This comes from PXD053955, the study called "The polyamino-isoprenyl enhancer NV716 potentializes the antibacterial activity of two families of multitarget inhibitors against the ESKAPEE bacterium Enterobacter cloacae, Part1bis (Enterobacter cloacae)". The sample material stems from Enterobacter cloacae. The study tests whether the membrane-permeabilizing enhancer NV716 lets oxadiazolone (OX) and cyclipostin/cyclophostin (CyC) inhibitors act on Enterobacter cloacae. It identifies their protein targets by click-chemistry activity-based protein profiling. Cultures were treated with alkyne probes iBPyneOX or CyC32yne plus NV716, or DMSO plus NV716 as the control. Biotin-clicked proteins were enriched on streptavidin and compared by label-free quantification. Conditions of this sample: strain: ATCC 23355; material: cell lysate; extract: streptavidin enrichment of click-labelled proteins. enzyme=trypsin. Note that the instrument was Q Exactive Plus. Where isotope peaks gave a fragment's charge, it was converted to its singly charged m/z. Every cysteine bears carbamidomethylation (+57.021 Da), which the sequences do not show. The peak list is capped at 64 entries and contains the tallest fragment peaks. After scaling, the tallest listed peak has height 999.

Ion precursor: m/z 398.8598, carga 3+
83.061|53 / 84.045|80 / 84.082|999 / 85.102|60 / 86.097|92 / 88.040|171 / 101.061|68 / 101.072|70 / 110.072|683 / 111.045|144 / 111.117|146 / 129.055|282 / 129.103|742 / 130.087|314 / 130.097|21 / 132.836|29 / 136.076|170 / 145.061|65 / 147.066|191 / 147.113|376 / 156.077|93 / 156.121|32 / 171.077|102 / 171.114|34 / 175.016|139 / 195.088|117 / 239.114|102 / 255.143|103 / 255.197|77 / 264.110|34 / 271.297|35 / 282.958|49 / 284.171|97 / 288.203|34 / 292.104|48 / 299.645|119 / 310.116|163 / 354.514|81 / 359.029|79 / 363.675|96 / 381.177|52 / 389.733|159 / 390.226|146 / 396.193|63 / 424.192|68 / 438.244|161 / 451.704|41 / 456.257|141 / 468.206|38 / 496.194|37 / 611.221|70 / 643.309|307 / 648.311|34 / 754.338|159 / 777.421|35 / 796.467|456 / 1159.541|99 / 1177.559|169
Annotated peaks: 84.082 is immonium K-NH3, 129.103 is y1-H2O+, 110.072 is immonium H, 147.113 is y1+, 130.087 is y1-NH3+, 88.040 is a1+, 310.116 is b3+, 438.244 is y4-H2O+, 456.257 is y4+, 284.171 is y2+, 611.221 is b5+, 145.061 is a2+, 292.104 is b3-H2O+, 496.194 is b4+
Peptide matches:
1. DGHWDKATHK (99%)
Mods: none
Theoretical neutral mass: 1193.5578 Da
Precursor mass error: -0.2 ppm
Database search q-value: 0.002
Residues whose order the peaks leave open: D1-H3, A7-T8